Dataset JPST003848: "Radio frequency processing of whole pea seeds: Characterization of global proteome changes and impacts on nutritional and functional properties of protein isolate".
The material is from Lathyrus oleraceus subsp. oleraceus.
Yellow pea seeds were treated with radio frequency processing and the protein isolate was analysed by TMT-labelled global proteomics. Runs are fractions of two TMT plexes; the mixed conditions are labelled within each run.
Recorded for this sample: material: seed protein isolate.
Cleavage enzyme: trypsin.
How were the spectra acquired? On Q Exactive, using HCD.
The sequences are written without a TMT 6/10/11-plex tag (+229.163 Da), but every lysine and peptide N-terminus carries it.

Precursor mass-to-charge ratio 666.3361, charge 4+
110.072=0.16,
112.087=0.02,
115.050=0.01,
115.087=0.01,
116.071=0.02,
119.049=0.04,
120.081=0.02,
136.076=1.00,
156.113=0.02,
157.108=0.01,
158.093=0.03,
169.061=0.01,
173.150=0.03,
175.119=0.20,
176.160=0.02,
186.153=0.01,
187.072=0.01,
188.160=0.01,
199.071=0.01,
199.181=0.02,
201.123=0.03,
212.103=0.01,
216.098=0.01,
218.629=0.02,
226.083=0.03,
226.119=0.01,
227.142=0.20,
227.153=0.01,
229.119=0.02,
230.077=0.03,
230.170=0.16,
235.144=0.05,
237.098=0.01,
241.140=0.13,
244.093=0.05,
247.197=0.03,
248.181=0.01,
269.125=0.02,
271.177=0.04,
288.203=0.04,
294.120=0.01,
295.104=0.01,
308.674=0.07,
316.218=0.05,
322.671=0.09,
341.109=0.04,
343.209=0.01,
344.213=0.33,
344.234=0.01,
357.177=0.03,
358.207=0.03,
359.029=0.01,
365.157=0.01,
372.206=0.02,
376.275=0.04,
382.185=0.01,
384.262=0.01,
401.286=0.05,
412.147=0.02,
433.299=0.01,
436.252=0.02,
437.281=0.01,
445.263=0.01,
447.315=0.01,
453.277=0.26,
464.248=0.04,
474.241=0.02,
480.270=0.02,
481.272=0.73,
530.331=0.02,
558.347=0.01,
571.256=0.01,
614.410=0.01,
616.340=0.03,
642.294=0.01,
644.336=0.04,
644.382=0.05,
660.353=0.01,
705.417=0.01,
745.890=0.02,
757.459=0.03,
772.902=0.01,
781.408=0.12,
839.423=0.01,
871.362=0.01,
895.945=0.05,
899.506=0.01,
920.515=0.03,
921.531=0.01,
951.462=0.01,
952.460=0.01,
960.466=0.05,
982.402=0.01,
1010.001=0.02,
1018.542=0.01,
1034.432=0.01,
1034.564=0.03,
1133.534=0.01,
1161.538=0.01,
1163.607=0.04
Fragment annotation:
136.076 Imm-Y
481.272 b2
344.213 b1
453.277 a2
175.119 y1
230.170 tag ion
110.072 Imm-H
241.140 b2++
781.408 y13++
322.671 b3++
895.945 y16++
401.286 y3
316.218 a1
960.466 y17++
244.093 internal EN
464.248 b2-NH3
644.336 b3
1163.607 y9
288.203 y2
271.177 y2-NH3
757.459 y6
357.177 internal INE
158.093 y1-NH3
920.515 y7
1034.564 y8
201.123 internal VE-CO
616.340 a3
230.077 internal GGD
226.083 internal EN-H2O
1010.001 y18++
745.890 y12++
229.119 internal VE
112.087 Imm-R-NH3
372.206 b4++
530.331 y4
187.072 internal EG
169.061 internal EG-H2O
772.902 y13-NH3++
384.262 y3-NH3
660.353 y10++
951.462 y17-H2O++
216.098 internal EN-CO
115.050 internal GG
157.108 y1-H2O
Assignment: NHYVEGGDAGNRENYINELIR (near certain)
Mods: only the fixed ones
Molecular formula: C111[13C]4H177N34[15N]O38
Theoretical neutral mass: 2661.3098 Da
Bond coverage: 16 of 20
Protein match: 60S ribosomal protein L7-4 (KIW84_076895, A0A9D4VZF6)
Protein's organism: Pisum sativum